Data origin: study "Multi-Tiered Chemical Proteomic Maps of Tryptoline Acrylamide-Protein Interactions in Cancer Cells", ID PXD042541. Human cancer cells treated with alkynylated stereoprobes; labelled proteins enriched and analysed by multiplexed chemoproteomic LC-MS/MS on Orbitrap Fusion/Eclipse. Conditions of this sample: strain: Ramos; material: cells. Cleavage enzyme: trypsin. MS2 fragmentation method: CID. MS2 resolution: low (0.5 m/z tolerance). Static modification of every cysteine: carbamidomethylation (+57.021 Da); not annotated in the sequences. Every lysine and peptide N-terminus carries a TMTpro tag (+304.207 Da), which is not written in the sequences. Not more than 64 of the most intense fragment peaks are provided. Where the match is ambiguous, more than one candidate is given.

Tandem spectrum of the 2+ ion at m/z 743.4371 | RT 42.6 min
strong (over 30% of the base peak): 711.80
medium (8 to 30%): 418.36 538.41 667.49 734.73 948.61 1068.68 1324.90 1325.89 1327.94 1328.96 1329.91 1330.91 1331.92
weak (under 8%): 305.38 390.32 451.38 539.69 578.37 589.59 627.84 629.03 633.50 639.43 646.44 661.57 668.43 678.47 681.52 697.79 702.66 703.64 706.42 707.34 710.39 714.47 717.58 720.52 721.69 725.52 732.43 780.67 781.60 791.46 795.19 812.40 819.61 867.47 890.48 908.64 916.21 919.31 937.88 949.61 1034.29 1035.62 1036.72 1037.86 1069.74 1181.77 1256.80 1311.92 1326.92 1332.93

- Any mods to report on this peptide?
  No, none.

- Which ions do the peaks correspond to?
  418.36: b(1), 451.38: y(1), 538.41: y(2), 578.37: b(2), 667.49: y(3), 668.43: y(3) M+1, 678.47: a(3), 706.42: b(3), 707.34: b(3) M+1, 734.73: p-18^2, 780.67: y(4), 781.60: y(4) M+1, 791.46: a(4), 819.61: b(4), 908.64: y(5), 948.61: b(5), 949.61: b(5) M+1, 1035.62: b(6), 1068.68: y(6), 1069.74: y(6) M+1

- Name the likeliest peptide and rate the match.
  LCQIESK (confident)

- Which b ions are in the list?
  b1, b2, b3, b4, b5 and b6.

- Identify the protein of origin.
  TBC1 domain family member 2B (TBC1D2B, Q9UPU7), residues 535 to 541.

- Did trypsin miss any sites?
  None.

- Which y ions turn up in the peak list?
  y1, y2, y3, y4, y5 and y6.